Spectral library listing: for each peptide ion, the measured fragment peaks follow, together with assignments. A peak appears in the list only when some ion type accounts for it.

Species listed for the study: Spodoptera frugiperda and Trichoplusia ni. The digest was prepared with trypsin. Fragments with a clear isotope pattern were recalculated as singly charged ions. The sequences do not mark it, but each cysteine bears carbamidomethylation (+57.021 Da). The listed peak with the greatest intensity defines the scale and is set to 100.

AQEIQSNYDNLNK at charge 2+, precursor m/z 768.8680
129.102,22 [y1-H2O]  130.086,7 [y1-NH3]
136.075,9 [imm. Y]  147.113,13 [y1]
172.108,5 [a2]  183.076,46 [b2-NH3]
200.103,100 [b2]  202.082,4 [internal SN]
216.098,4 [internal QS]  228.134,5 [internal NL]
230.077,5 [internal DN]  242.149,6 [internal IQ]
244.129,6 [y2-NH3]  258.108,9 [internal QE]
261.156,26 [y2]  311.136,3 [b3-H2O]
312.116,20 [b3-NH3]  329.145,76 [b3]
343.161,3 [internal DNL]  353.181,8 [internal QEI-H2O]
371.192,8 [internal QEI]  374.239,7 [y3]
393.140,6 [internal NYD]  414.236,4 [a4]
425.203,3 [b4-NH3]  442.229,4 [b4]
471.256,3 [y4-NH3]  488.282,20 [y4]
603.313,13 [y5]  766.374,12 [y6]
880.413,12 [y7]  950.420,4 [y8-NH3]
967.445,30 [y8]  1077.495,8 [y9-H2O]
1078.480,21 [y9-NH3]  1095.504,15 [y9]
1191.558,3 [y10-NH3]  1208.588,11 [y10]
1319.609,5 [y11-H2O]  1337.628,9 [y11]
Assignment confidence: very strong, 99%

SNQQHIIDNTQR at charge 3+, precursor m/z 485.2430
110.072,100 [imm. H]  112.087,6 [imm. R-NH3]
158.092,8 [y1-NH3]  174.087,6 [a2]
175.119,44 [y1]  185.056,21 [b2-NH3]
202.082,20 [b2]  223.156,14 [internal HI-CO]
251.151,10 [internal HI]  286.151,10 [y2-NH3]
303.178,13 [y2]  313.114,6 [b3-NH3]
404.226,15 [y3]  501.244,11 [y4-NH3]
518.269,51 [y4]  567.266,6 [b10-H2O++]
578.231,12 [b5-NH3]  595.258,11 [b5]
616.268,12 [y5-NH3]  633.295,53 [y5]
691.321,8 [b6-NH3]  729.354,8 [y6-NH3]
746.379,59 [y6]  859.464,33 [y7]
996.525,26 [y8]  1106.570,9 [y9-H2O]
1234.625,11 [y10-H2O]
Assignment confidence: very strong, 99%

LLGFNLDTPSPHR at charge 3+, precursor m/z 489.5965
110.072,22 [imm. H]  120.081,62 [imm. F]
157.098,7 [internal PS-CO]  158.092,17 [y1-NH3]
175.119,81 [y1]  177.101,29 [internal GF-CO]
185.092,7 [internal PS]  199.181,75 [a2]
200.139,17 [internal NL-CO]  201.124,12 [internal LD-CO]
205.097,21 [internal GF]  205.119,5 [y3++]
227.176,18 [b2]  228.134,13 [internal NL]
229.118,7 [internal LD]  235.119,14 [internal PH]
262.118,11 [internal FN]  284.196,7 [b3]
319.141,25 [internal GFN]  392.205,8 [y3-NH3]
409.230,38 [y3]  432.225,6 [internal LGFN]
545.309,6 [b5]  593.316,100 [y5]
694.363,53 [y6]  791.380,14 [y7-H2O]
809.391,39 [y7]  922.471,11 [y8]
1036.516,9 [y9]
Assignment confidence: very strong, 99%

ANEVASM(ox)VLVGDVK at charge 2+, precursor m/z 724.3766
129.102,21 [y1-H2O]  130.086,16 [y1-NH3]
147.113,32 [y1]  158.092,6 [a2]
169.061,36 [b2-NH3]  171.113,4 [internal VA]
185.165,4 [internal VL-CO]  186.087,100 [b2]
201.124,14 [internal EV-CO]  211.107,9 [internal EV-H2O]
213.160,6 [internal VL]  216.098,4 [internal NE-CO]
226.082,6 [internal NE-H2O]  228.170,5 [y2-H2O]
229.118,6 [internal EV]  235.075,7 [internal SM(ox)]
244.093,22 [internal NE]  246.181,53 [y2]
272.124,7 [internal VGD]  287.135,7 [a3]
298.103,41 [b3-NH3]  306.112,7 [internal ASM(ox)]
315.130,96 [b3]  325.151,4 [internal NEV-H2O]
334.143,10 [internal SM(ox)V]  343.161,10 [internal NEV]
361.208,10 [y3]  385.206,8 [internal LVGD]
397.171,12 [b4-NH3]  405.180,12 [internal VASM(ox)]
414.199,9 [b4]  418.230,46 [y4]
447.227,6 [internal SM(ox)VL]  517.297,26 [y5]
630.383,22 [y6]  729.451,13 [y7]
812.488,6 [y8-CH4SO]  876.484,6 [y8]
899.520,23 [y9-CH4SO]  963.518,15 [y9]
970.557,38 [y10-CH4SO]  1034.555,25 [y10]
1069.626,11 [y11-CH4SO]  1133.629,6 [y11]
Assignment confidence: very strong, 99%